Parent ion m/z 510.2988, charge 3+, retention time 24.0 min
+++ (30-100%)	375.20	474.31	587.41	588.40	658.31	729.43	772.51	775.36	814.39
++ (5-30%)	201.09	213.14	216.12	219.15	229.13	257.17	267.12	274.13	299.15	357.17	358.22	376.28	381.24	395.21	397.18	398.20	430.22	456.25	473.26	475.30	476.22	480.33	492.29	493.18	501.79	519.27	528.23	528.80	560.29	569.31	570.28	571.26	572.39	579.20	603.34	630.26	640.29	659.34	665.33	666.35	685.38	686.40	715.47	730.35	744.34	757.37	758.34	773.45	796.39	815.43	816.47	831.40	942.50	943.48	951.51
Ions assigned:
| m/z | ion |
|---|---|
| 274.13 | y_2 +VR |
| 375.20 | y_3 +T |
| 474.31 | y_4 +V |
| 587.41 | y_5 +L |
| 715.47 | y_6 +K |
| 772.51 | y_7 +G |
| 229.13 | b_2 +EV |
| 456.25 | b_4 +RA |
| 571.26 | b_5 +D |
| 658.31 | b_6 +S |
| 757.37 | b_7 +V |
| 814.39 | b_8 +G |
| 942.50 | b_9 +K |
| 257.17 | y_2-NH3 |
| 640.29 | b_6-H2O |
| 796.39 | b_8-H2O |
| 201.09 | a_2 |
| 630.26 | a_6 |
| 357.17 | a_3 or y_3-H2O |
| 358.22 | y_3-NH3 or y_6^2+ |
| 528.23 | b_10^2+ or y_10-H2O^2+ |
| 376.28 | y_3 isotope |
| 475.30 | y_4 isotope |
| 588.40 | y_5 isotope |
| 659.34 | b_6 isotope |
| 758.34 | b_7 isotope |
| 773.45 | y_7 isotope |
| 815.43 | b_8 isotope |
| 943.48 | b_9 isotope |
Candidates, best first:
1. EVRADSVGKLVTVR (high, 99%)
Theoretical neutral mass: 1527.8733 Da; Error: +0.8 ppm; Matched intensity: 61%; Cleavages seen: 10 of 13; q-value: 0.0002; Protein match: DNA replication licensing factor MCM7 (MCM7, P33993); Precursor neutral mass: 1527.875 Da; Order taken from the database: E1-V2, R3-A4, V13-R14

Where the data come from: Organism: Homo sapiens. Experimental condition: strain: HEK293A; material: cells; genotype: co-transfected NTD-RRP1B and CTD-PP1g split TurboID; treatment: biotin labeling; time: 4 h biotin labeling; extract: streptavidin affinity purification, on-bead digestion. Proteins were digested with trypsin. Fragmentation: HCD; instrument: LTQ Orbitrap. Fragments were measured at unit resolution, so match them within 0.5 m/z.